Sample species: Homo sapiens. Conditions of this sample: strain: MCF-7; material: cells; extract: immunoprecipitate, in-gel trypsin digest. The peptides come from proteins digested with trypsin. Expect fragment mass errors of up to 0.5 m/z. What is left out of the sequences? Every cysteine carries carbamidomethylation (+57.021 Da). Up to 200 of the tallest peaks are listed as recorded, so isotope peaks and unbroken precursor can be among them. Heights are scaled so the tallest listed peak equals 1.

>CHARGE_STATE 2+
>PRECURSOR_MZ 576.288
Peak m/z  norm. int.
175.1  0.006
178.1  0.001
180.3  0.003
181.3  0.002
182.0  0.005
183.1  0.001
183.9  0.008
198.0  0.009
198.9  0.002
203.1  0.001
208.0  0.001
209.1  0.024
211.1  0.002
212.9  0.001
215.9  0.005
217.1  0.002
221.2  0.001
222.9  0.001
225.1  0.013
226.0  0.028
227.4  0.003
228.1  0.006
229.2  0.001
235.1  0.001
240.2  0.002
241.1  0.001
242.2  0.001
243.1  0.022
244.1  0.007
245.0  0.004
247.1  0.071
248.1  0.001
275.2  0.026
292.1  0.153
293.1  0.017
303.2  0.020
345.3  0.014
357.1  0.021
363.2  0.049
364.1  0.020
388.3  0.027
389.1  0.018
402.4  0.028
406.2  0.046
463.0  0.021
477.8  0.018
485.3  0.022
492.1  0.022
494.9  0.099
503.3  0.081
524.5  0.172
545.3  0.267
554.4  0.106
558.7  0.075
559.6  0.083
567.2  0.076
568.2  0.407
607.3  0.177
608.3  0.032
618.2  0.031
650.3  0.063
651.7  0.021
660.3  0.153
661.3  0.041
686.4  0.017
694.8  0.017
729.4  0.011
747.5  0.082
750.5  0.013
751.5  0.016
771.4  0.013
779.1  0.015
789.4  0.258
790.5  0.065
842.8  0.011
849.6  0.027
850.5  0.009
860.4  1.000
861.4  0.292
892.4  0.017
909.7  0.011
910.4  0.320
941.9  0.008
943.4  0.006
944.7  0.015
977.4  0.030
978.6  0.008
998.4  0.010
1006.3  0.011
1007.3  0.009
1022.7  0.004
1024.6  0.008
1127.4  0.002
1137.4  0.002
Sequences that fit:
* YKAEDE[+14.0157]VQR [90%]
PTMs: methylation on E6
Molecular formula: C49H78N14O18
Share of listed intensity explained: 65%
Bonds covered: 8 of 8
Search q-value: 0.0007
Precursor neutral mass: 1150.561 Da
Annotated peaks: y_7 = 860.4, parent-NH3++ = 568.2, y_7 M+1 = 861.4, y_4 = 545.3, y_6 = 789.4, b_5 = 607.3, b_2 = 292.1, y_5 = 660.3, y_8++ = 494.9, parent-H2O++ = 567.2, y_6 M+1 = 790.5, b_3 = 363.2, y_5 M+1 = 661.3, b_5 M+1 = 608.3, b_8 = 977.4, y_3 = 402.4, b_7 = 849.6, b_2-NH3 = 275.2, b_4 = 492.1, y_2 = 303.2, b_7 M+1 = 850.5, b_8 M+1 = 978.6